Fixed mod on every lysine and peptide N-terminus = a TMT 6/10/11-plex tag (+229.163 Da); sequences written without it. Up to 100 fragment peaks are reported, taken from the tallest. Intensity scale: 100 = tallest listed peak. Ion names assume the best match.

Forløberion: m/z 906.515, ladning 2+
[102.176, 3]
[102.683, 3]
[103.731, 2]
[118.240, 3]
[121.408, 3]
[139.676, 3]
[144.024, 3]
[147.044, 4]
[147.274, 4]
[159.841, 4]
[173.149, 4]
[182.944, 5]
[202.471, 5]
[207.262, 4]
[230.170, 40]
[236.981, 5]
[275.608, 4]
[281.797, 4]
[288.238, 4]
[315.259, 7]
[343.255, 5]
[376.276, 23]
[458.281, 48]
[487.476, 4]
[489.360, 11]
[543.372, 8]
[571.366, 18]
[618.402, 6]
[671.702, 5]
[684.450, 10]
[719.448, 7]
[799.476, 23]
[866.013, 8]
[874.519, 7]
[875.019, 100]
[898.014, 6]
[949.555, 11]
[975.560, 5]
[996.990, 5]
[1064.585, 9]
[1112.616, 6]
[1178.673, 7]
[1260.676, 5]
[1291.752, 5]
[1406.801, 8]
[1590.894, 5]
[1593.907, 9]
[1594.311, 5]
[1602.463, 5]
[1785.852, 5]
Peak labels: 376.276 = y1, 489.360 = y2, 618.402 = y3, 719.448 = y4, 343.255 = b1, 458.281 = b2, 571.366 = b3, 684.450 = b4, 799.476 = b5, 949.555 = y6-CH4SO, 1064.585 = y7-CH4SO, 315.259 = a1, 543.372 = a3, 874.519 = parent-CH4SO++, 230.170 = whole tag
Peptide: LDILDM(ox)FTEIK (99%)
PTMs: oxidation on M6 | Elemental formula: C77[13C]8H140N14[15N]2O24S | Monoisotopic mass: 1811.0156 Da | Matched intensity: 47% | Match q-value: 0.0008 | Residues the ladder does not order: M6-F7

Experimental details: The analysed material came from Canis lupus familiaris. Sample details: strain: MDCK-II. Proteolytic enzyme: trypsin. The data come from Orbitrap Fusion Lumos.